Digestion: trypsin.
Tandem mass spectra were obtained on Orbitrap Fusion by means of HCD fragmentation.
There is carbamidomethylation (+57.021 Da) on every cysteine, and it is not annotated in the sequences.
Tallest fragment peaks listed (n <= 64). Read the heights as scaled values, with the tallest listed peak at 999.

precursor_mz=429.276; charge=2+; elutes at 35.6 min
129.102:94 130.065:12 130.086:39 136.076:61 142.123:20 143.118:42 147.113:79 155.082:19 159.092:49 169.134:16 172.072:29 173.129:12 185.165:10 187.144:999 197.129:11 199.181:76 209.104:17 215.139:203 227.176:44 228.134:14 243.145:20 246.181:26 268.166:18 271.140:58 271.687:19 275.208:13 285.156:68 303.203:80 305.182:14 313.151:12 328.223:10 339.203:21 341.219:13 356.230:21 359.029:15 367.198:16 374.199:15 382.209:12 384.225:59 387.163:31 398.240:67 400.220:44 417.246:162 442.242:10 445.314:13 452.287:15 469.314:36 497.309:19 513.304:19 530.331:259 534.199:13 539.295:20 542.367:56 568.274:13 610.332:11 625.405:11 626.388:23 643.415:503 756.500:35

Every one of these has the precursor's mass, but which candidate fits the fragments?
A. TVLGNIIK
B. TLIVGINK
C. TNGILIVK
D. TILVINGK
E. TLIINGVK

E, that is, TLIINGVK.

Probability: 99%
Assignments:
y1-18	129.102
y1-17	130.086
y1	147.113
int(NG)	172.072
a2	187.144
b2-18	197.129
int(LI-28)	199.181
b2	215.139
int(LI)	227.176
int(IN)	228.134
y2	246.181
int(NGV)	271.140
int(ING)	285.156
y3	303.203
b3	328.223
int(IIN)	341.219
int(INGV)	384.225
int(IING)	398.240
y4-17	400.220
y4	417.246
y5-17	513.304
y5	530.331
y6-17	626.388
y6	643.415
y7	756.500